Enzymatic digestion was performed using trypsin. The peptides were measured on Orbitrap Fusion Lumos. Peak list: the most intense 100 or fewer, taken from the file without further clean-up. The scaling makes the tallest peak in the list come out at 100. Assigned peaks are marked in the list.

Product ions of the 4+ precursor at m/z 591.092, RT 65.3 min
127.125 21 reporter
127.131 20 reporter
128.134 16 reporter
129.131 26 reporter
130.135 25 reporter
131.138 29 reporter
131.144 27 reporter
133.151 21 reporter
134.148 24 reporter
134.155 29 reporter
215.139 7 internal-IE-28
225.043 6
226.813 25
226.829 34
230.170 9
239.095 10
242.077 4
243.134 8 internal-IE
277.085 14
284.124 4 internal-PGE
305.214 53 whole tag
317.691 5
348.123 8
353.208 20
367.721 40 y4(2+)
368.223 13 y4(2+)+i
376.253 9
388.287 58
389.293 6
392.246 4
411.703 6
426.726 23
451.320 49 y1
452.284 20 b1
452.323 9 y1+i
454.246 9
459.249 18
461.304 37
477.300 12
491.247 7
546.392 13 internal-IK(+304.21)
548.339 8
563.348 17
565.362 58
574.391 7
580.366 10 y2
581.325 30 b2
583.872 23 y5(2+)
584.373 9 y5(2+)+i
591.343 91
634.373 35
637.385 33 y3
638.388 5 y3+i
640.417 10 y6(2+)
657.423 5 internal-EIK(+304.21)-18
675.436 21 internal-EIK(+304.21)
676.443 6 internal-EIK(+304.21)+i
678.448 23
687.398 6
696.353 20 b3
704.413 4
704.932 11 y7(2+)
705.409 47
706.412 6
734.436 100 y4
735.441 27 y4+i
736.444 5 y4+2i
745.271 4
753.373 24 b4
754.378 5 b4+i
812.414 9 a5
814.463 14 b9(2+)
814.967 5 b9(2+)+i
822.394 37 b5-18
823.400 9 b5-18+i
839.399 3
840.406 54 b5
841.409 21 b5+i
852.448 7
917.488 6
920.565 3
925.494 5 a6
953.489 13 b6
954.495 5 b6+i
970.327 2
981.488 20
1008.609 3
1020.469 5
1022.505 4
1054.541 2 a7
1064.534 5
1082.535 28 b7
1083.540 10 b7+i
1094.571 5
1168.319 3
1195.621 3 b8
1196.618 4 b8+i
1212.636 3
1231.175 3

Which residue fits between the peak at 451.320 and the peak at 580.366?
Between the peaks lies a gap of 129.046, matching glutamate (E), for which the residue mass is 129.043.

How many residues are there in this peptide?
13 residues.

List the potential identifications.
(+304.21)-FEN(+0.98)GSIEIK(+304.21)PGEK(+304.21) - 0.99

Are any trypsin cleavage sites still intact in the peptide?
Zero.

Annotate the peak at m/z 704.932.
The peak at m/z 704.932 is assigned to y7(2+), which represents the last 7 residues (EIKPGEK), charge 2+.

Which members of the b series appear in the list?
b1, b2, b3, b4, b5, b6, b7, b8 and b9.